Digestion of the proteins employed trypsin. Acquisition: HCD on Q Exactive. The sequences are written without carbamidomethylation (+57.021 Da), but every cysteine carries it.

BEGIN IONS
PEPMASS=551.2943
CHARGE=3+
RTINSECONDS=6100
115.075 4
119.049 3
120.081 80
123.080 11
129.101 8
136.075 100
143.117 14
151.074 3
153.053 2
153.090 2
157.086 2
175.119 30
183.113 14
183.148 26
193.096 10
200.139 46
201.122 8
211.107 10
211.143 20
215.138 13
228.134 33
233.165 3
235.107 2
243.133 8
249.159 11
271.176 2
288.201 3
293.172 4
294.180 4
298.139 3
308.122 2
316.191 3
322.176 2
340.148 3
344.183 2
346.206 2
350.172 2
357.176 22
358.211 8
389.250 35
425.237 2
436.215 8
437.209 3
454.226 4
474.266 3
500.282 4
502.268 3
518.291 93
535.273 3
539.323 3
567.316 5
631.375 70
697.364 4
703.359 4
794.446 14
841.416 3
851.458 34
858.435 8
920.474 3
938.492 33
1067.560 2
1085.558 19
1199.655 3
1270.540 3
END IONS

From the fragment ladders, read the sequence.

The neutral mass is 1650.861 Da for the 3+ precursor at m/z 551.2943.

y series (read from the C-terminus; start 19.018, water plus a proton):
y1 175.119: +156.101 = R
y2 288.201: +113.082 = L/I
y3 389.250: +101.049 = T
y4 518.291: +129.041 = E
y5 631.375: +113.084 = L/I
y7 851.458: +220.083 = a gap that could be G + Y
y8 938.492: +87.034 = S
y9 1085.558: +147.066 = F
Spacing between the final y ion and MH+: 566.31 = a stretch of undetermined residues

b series, reading in from the N-terminus, initial value a proton (1.007):
b2 228.134: +227.127 = a gap that could be A + R, or L/I + N, or Q + V
b3 357.176: +129.042 = E
b4 454.226: +97.050 = P
b5 567.316: +113.090 = L/I
b ion 858.435: +291.119 = a gap that could be Q + Y

Joining the ladders at b 858.435 and y 851.458: 57.02 = G
Joining the ladders at b 858.435 and y 631.375: 163.07 = Y

Combined: [227.127]EPLFSGYLETLR. These steps give only the mass of each gap. Any L could be I.

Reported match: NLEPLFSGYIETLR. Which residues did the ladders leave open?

227.127 = NL (calculated 227.127)
The whole peptide comes to 1650.862 Da, against 1650.861 measured.

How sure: 99%
Peak assignments: 175.119 y1+; 288.201 y2+; 389.250 y3+; 518.291 y4+; 631.375 y5+; 316.191 y5++; 851.458 y7+; 938.492 y8+; 1085.558 y9+; 228.134 b2+; 357.176 b3+; 454.226 b4+; 567.316 b5+; 858.435 b8+; 271.176 y2-NH3+; 500.282 y4-H2O+; 920.474 y8-H2O+; 211.107 b2-NH3+; 340.148 b3-NH3+; 436.215 b4-H2O+; 200.139 a2+; 183.148 internal PL-CO; 211.143 internal PL; 215.138 internal TL; 235.107 internal FS; 243.133 internal LE; 308.122 internal SGY; 344.183 internal IET; 358.211 internal PLF; 502.268 internal PLFSG; 120.081 immonium F; 136.075 immonium Y